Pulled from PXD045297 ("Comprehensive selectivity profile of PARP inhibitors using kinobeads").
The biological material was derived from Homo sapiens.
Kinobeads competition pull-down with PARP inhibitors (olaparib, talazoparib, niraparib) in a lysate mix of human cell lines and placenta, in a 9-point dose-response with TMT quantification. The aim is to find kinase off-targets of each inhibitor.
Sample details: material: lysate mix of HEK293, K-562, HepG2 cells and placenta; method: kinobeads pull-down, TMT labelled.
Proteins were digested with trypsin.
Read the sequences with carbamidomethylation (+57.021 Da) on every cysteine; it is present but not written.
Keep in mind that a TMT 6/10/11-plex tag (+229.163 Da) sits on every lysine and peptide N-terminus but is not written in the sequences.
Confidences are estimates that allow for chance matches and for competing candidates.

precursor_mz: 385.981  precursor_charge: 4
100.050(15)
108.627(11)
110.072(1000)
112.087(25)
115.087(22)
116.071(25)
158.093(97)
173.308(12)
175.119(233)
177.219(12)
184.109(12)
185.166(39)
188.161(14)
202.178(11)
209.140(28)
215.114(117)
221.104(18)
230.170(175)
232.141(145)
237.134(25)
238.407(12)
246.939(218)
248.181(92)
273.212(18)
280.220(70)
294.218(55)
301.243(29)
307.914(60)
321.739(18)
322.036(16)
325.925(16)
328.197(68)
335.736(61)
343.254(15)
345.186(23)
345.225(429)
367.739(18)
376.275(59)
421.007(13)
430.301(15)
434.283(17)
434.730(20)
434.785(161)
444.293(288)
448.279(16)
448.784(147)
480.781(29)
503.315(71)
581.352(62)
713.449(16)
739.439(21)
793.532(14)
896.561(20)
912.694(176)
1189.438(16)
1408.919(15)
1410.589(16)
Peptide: KM(+15.99)PEHVLGR [secure]
Mods: oxidation on M2
Share of listed intensity explained: 63%
From protein: Dual specificity mitogen-activated protein kinase kinase 5 (MAP2K5, Q13163)
Order not shown by the fragments: P3-E4
Fragment assignments: 175.119: y1, 232.141: y2, 345.225: y3, 444.293: y4, 581.352: y5, 294.218: b1^2, 367.739: b2^2, 480.781: b4^2, 158.093: y1-NH3, 215.114: y2-NH3, 328.197: y3-NH3, 896.561: b4-CH4SO, 209.140: int(HV-CO), 237.134: int(HV), 110.072: immonium H, 112.087: immonium R-NH3, 230.170: intact tag